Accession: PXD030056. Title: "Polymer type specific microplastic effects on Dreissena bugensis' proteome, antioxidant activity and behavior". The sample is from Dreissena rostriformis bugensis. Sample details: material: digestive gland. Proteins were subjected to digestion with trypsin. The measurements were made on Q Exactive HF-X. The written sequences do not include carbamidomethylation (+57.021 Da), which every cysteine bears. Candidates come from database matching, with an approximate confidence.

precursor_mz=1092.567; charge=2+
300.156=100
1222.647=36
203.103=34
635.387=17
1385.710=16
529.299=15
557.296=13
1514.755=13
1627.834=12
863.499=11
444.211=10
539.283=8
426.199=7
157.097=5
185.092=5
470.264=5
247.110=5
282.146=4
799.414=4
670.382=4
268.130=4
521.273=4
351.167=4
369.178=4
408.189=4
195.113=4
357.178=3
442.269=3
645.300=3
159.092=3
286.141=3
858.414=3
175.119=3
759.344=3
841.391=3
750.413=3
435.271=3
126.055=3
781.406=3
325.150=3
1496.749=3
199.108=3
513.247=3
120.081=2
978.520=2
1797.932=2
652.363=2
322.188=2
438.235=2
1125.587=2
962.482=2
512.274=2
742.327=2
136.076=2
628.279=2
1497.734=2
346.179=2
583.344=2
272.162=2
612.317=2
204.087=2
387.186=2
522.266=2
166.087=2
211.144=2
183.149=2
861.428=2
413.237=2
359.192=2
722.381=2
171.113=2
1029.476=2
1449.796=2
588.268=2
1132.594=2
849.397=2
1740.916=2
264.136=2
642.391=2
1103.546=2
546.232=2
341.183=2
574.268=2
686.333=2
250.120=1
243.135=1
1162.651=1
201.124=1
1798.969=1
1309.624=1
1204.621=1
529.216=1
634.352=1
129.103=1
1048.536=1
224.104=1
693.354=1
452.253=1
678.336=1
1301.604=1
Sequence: SPTTGIIEYPFDLDSIIFR - high
Elemental formula: C102H154N22O31
Theoretical neutral mass: 2183.1150 Da
Cleavages seen: 16 of 18
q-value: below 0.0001
Order taken from the database: S1-P2, S15-I16
Ion assignments: immonium F 120.081; immonium Y 136.076; a2 157.097; int GI 171.113; y1 175.119; b2 185.092; int PT 199.108; int SI 201.124; int TT 203.103; int IE 243.135; b3-H2O 268.130; int TGI 272.162; int PTT-H2O 282.146; b3 286.141; int PTT 300.156; y2 322.188; int PTTG 357.178; a4 359.192; b4-H2O 369.178; b4 387.186; int YPF 408.189; int GIIE 413.237; b5-H2O 426.199; y3 435.271; b5 444.211; int PTTGI 470.264; a6 529.299; b6-H2O 539.283; b6 557.296; int PTTGII 583.344; int PFDLD 588.268; y5 635.387; b7-H2O 652.363; b7 670.382; y11 2+ 693.354; y6 750.413; b8-H2O 781.406; b8 799.414; y7 863.499; b9 962.482; y8 978.520; y9 1125.587; y10-H2O 1204.621; y10 1222.647; y11 1385.710; y12-H2O 1496.749; y12-NH3 1497.734; y12 1514.755; y13 1627.834; y14 1740.916; y15 1797.932